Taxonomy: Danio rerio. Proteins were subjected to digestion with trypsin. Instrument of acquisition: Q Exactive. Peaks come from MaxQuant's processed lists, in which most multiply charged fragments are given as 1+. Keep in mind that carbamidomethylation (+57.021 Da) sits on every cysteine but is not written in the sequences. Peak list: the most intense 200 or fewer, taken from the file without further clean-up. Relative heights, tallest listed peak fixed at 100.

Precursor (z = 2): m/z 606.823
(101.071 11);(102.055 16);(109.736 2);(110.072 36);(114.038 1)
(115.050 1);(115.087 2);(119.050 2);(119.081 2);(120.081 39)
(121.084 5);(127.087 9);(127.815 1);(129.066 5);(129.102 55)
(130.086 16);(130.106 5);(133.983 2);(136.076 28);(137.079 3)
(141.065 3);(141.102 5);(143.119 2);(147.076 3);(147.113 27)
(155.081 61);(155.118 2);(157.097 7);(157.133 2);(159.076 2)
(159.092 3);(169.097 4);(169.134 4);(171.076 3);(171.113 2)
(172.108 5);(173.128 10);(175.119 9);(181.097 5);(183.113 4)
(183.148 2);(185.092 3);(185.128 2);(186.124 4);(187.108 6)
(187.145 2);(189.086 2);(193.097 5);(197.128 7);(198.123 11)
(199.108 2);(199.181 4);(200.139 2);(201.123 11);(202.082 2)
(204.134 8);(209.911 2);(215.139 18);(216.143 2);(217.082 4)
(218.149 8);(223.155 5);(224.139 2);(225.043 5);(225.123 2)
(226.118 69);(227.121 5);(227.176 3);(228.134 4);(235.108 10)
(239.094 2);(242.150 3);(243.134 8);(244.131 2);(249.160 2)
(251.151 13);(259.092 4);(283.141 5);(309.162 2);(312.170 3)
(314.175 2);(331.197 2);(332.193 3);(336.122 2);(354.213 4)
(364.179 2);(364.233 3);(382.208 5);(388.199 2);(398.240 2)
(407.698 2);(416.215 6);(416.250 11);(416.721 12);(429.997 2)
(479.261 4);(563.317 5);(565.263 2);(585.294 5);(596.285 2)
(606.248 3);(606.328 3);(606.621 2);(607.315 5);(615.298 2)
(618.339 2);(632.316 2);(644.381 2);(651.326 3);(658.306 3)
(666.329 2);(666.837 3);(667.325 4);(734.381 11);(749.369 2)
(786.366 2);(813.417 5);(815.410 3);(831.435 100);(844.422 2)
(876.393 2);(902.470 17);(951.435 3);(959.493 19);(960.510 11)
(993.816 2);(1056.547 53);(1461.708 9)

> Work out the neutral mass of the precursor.
1211.631 Da, from (m/z − 1.00728) × 2.

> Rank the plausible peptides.
1. GVPGAPGNFPTAK, 0.99

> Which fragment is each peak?
101.071: internal-GA-CO, 120.081: imm. F, 121.084: imm. F 13C, 127.087: internal-PG-CO, 129.066: internal-GA, 129.102: a2, 130.086: y1-NH3, 130.106: a2 13C, 141.102: internal-AP-CO, 147.113: y1, 155.081: internal-PG, 157.097: b2, 169.097: internal-AP, 169.134: internal-VP-CO, 171.113: internal-PT-CO, 181.097: internal-PT-H2O, 197.128: internal-VP, 199.108: internal-PT, 200.139: y2-H2O, 201.123: y2-NH3, 218.149: y2, 226.118: internal-PGA, 227.121: internal-PGA 13C, 283.141: internal-GAPG, 354.213: a5, 382.208: b5, 398.240: y4-H2O, 416.250: y4, 479.261: b6, 563.317: y5, 632.316: b8-H2O, 734.381: y7, 813.417: y8-H2O, 831.435: y8, 902.470: y9, 959.493: y10, 1056.547: y11

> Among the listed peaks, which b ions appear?
b2, b5 and b6.